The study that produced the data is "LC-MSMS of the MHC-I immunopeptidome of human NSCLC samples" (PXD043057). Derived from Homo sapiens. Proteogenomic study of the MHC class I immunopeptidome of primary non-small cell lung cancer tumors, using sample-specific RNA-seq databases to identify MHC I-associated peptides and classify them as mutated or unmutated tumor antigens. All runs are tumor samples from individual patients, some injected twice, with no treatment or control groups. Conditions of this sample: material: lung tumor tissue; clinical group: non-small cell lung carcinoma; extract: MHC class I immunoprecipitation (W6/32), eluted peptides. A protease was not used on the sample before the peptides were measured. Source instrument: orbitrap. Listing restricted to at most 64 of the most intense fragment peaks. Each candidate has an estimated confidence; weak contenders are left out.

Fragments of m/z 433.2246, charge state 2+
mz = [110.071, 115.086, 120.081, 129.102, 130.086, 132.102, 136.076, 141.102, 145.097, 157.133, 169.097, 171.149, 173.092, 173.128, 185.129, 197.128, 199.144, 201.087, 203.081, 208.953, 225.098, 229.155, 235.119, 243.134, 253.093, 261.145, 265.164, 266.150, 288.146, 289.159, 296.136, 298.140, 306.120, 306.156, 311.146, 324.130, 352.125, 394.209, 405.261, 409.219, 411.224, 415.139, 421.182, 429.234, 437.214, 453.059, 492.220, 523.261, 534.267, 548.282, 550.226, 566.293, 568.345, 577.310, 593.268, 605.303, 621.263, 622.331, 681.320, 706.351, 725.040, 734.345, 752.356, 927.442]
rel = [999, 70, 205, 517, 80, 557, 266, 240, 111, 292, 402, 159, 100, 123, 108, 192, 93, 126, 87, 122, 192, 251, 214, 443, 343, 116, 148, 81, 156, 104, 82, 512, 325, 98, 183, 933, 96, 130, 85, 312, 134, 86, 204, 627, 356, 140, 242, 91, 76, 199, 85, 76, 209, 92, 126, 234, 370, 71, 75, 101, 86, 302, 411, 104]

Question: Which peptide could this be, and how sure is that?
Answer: IADHPAEL
Confidence: near certain, 99%

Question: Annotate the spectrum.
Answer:
132.102 y1
261.145 y2
429.234 y4
566.293 y5
681.320 y6
752.356 y7
185.129 b2
437.214 b4
534.267 b5
605.303 b6
734.345 b7
243.134 y2-18
411.224 y4-18
548.282 y5-18
157.133 a2
409.219 a4
577.310 a6
706.351 a7
298.140 internal-PAE
306.156 internal-HPA
324.130 internal-ADH
421.182 internal-ADHP
110.071 Imm-H